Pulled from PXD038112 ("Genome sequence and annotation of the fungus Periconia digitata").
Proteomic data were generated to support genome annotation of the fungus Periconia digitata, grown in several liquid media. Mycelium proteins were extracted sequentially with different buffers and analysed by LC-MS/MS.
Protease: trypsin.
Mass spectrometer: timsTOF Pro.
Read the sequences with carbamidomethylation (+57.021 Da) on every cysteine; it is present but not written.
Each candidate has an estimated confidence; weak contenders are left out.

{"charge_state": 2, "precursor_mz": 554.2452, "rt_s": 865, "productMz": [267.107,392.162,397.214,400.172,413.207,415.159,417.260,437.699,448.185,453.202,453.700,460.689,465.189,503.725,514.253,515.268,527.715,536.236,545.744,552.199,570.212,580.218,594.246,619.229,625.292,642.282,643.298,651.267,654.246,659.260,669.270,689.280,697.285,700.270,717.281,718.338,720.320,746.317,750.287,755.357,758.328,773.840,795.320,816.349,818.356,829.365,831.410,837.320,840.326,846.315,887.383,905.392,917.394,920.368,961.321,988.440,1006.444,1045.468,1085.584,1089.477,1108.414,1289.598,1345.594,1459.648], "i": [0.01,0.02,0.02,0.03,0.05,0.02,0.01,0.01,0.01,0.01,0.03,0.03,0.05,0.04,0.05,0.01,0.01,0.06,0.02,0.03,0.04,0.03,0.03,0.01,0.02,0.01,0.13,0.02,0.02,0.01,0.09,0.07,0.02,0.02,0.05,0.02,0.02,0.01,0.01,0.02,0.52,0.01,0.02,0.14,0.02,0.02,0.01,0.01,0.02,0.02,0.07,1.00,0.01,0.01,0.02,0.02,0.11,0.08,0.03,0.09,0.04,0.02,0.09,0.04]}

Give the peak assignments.
m/z 413.207: y4+
m/z 514.253: y5+ +T
m/z 643.298: y6+ +E
m/z 758.328: y7+ +D
m/z 905.392: y8+ +F
m/z 453.202: y8++
m/z 1006.444: y9+ +T
m/z 503.725: y9++
m/z 465.189: b4+
m/z 594.246: b5+ +E
m/z 625.292: y6-H2O+
m/z 887.383: y8-H2O+
m/z 988.440: y9-H2O+
m/z 545.744: precursor-NH3++

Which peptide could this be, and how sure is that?
  TTFDETSHVA: 99%

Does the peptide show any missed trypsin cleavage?
None present.